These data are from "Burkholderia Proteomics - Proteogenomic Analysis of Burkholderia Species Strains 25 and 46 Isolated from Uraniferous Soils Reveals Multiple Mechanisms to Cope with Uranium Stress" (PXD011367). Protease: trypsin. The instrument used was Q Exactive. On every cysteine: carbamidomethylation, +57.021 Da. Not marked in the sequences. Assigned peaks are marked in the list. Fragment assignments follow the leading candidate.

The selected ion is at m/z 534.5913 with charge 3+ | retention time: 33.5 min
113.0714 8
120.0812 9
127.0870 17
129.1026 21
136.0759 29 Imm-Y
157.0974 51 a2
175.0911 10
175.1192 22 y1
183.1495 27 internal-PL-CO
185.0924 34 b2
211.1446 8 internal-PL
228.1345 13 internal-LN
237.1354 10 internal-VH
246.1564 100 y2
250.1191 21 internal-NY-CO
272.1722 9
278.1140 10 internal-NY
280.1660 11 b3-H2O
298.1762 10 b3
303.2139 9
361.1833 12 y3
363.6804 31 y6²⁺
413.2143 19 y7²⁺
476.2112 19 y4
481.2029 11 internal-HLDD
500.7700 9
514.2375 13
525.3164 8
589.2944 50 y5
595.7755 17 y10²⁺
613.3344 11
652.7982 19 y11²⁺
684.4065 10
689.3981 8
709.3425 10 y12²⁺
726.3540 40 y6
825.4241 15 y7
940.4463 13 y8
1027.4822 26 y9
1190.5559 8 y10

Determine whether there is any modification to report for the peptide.
Modifications to report: none.

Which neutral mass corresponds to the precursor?
1600.752 Da, obtained as 3 × (m/z − 1.00728).

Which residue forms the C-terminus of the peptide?
R, arginine.

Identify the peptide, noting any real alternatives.
SPLNYSDVHLDDAR [confident, 99%]

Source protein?
Cysteine--tRNA ligase (cysS_2, A0AAE8NKP2, Burkholderia cepacia), residues 305 to 318; number of other genes with the same peptide: 2.

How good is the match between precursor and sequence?
Theoretical m/z 534.5900; mass error +2.4 ppm.

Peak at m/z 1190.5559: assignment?
m/z 1190.5559 is labelled y10, which refers to the last 10 residues (YSDVHLDDAR), charge 1+.

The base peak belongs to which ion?
m/z 246.1564 is due to y2, that is, the last 2 residues (AR), charge 1+.